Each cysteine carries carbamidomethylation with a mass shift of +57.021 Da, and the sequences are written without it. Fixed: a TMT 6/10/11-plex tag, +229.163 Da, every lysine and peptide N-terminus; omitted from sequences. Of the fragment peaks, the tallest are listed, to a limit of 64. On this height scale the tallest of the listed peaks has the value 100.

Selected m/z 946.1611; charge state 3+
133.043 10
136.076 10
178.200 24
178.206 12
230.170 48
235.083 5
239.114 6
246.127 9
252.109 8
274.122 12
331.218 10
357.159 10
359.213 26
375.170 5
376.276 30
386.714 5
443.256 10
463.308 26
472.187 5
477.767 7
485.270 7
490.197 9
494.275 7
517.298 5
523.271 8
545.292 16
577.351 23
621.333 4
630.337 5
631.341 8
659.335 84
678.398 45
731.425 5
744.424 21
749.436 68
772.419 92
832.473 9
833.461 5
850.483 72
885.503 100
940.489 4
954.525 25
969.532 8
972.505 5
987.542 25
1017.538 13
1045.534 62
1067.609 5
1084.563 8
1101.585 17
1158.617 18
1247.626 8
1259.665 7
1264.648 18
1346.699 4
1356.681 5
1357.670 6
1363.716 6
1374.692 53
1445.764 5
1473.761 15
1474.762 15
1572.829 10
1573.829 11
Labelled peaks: y(1) +K 376.276, y(2) +S 463.308, y(3) +N 577.351, y(4) +T 678.398, y(5) +A 749.436, y(6) +T 850.483, y(7) +H 987.542, y(7)++ 494.275, y(8) +N 1101.585, y(9) +Y 1264.648, y(10) +V 1363.716, b(1) +E 359.213, b(2) +W 545.292, b(3) +N 659.335, b(4) +I 772.419, b(5) +L 885.503, b(6) +C 1045.534, b(7) +I 1158.617, b(8) +T 1259.665, b(9) +D 1374.692, b(10) +V 1473.761, b(11) +V 1572.829, y(5)-H2O 731.425, y(6)-H2O 832.473, y(6)-NH3 833.461, y(7)-H2O 969.532, y(7)-H2O++ 485.270, y(8)-NH3 1084.563, y(9)-NH3 1247.626, y(10)-NH3 1346.699, y(11)-NH3 1445.764, b(9)-H2O 1356.681, b(9)-NH3 1357.670, a(1) 331.218, a(2) 517.298, a(3) 631.341, a(4) 744.424, a(6) 1017.538, p-NH3+++ 940.489, HT internal 239.114, LC-CO internal 246.127, NH internal 252.109, LC internal 274.122, CIT-H2O internal 357.159, CIT internal 375.170, CITD internal 490.197, imm. C(cam) 133.043, imm. Y 136.076, whole tag 230.170, b(10) isotope 1474.762, b(11) isotope 1573.829
Peptide: EWNILCITDVVYNHTATNSK
Reliability: 99%
Mods: only the fixed ones
Molecular formula: C120[13C]8H200N30[15N]2O38S
Theoretical neutral mass: 2835.4631 Da
Organism: Mus musculus
Precursor neutral mass: 2835.461 Da

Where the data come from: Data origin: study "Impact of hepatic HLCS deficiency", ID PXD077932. Organism: Mus musculus. Sample details: run type: fraction series; material: liver; genotype: Hlcs floxed; time: 24 h fasted; tmt mix: eGFP-injected control and iCre-injected Hlcs liver knockout; fraction: 11. Digestion enzyme: trypsin. Spectra from Orbitrap Fusion Lumos, fragmentation method HCD.